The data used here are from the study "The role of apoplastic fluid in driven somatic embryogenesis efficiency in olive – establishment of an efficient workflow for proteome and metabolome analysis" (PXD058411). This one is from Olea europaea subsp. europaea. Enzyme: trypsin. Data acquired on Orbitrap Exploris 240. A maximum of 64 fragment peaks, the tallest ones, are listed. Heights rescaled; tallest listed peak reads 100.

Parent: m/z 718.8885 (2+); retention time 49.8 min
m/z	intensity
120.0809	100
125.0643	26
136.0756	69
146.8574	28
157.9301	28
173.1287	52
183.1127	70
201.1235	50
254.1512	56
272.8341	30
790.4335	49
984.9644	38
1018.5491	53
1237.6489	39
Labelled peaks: y8 = 790.4335, y10 +DL = 1018.5491, b2 +VT = 201.1235, b2-H2O = 183.1127, b3-H2O = 254.1512, a2 = 173.1287, imm(F) = 120.0809
Putative peptide: VTAFDLSASGIDLK (0.60)
Neutral mass: 1435.762 Da